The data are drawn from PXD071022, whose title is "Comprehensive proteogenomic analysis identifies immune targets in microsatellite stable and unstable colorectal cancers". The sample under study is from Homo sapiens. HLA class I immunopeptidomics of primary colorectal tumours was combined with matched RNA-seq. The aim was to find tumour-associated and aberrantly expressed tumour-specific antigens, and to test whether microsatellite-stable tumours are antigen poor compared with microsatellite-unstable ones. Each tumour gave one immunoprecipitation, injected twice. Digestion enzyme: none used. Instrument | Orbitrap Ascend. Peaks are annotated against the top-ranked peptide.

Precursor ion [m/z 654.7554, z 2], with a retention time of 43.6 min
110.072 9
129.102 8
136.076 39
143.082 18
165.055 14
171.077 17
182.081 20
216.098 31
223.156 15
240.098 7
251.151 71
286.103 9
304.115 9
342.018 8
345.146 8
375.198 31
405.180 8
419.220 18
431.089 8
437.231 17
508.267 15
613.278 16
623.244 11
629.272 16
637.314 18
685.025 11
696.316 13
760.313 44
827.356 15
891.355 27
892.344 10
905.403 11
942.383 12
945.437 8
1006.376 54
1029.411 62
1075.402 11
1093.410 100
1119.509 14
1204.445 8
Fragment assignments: {"182.081": "y1", "629.272": "y5", "760.313": "y6", "891.355": "y7", "1006.376": "y8", "1093.410": "y9", "216.098": "b2", "696.316": "y6-CH4SO", "827.356": "y7-CH4SO", "942.383": "y8-CH4SO", "1029.411": "y9-CH4SO", "1075.402": "y9-H2O", "286.103": "b3-NH3", "304.115": "internal TSD", "136.076": "imm(Y)"}
Proposed peptide: NTSDMMGRM(ox)SY (tentative, 50%); alternatively NTSDMM(ox)GRMSY (tentative, 45%)
Protein's organism: Homo sapiens; Precursor neutral mass: 1307.496 Da